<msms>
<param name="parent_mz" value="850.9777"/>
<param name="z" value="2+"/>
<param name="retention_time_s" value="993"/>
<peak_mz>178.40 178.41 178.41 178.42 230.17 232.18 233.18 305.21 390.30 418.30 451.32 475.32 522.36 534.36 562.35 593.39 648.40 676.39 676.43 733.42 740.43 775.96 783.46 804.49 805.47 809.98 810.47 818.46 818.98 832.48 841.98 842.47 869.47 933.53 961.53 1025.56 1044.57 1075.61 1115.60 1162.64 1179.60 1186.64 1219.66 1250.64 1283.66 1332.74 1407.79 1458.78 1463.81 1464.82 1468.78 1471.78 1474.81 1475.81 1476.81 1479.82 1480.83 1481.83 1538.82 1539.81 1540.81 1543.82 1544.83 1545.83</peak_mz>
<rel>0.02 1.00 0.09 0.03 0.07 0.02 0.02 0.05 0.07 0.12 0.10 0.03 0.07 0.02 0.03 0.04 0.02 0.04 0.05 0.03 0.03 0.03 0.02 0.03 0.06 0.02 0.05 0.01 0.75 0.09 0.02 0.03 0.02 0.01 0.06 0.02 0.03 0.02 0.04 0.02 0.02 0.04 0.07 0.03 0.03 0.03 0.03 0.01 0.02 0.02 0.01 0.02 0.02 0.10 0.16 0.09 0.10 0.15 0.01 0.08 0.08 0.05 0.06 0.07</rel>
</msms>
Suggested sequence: [TMTpro]-IGSNGVEM[Oxidation]AAK[TMTpro]
Estimated confidence: high
Alternatives: none
PTMs: a TMTpro tag on the N-terminus, oxidation on M8 and a TMTpro tag on K11
Chemical formula: C60[13C]14H127N15[15N]4O23S
Calculated mass: 1699.9424 Da
Bonds covered: 10 of 10
Protein match: Splicing regulator SDE2 (SDE2, Q6IQ49)
Residues: 251-261
Species: Homo sapiens
Precursor neutral mass: 1699.941 Da
Stretches of unproven order: none
Peak labels: 305.21 -> cleaved tag, 390.30 -> a1+, 418.30 -> b1+, 451.32 -> y1+, 475.32 -> b2+, 522.36 -> y2+, 534.36 -> a3+, 562.35 -> b3+, 593.39 -> y3+, 648.40 -> a4+, 676.39 -> b4+, 676.43 -> y4-CH4SO+, 733.42 -> b5+, 740.43 -> y4+, 804.49 -> a6+, 805.47 -> y5-CH4SO+, 818.98 -> p-CH4SO++, 832.48 -> b6+, 841.98 -> p-H2O++, 842.47 -> p-NH3++, 869.47 -> y5+, 933.53 -> a7+, 961.53 -> b7+, 1025.56 -> y7+, 1044.57 -> b8-CH4SO+, 1075.61 -> y8-CH4SO+, 1115.60 -> b9-CH4SO+, 1162.64 -> y9-CH4SO+, 1179.60 -> b9+, 1186.64 -> b10-CH4SO+, 1219.66 -> y10-CH4SO+, 1250.64 -> b10+, 1283.66 -> y10+

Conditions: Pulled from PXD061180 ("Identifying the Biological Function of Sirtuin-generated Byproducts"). Species: Homo sapiens. Experimental condition: strain: HCT116; material: cell lysate; extract: soluble fraction after 48-58 °C heat gradient; multiplexed treatments: water control, O-acetyl-ADP-ribose, ADP-ribose, nicotinamide, NAD, AMP (1 mM each). Proteins were proteolysed with trypsin. Fragmentation by HCD; spectra measured on Orbitrap Fusion Lumos.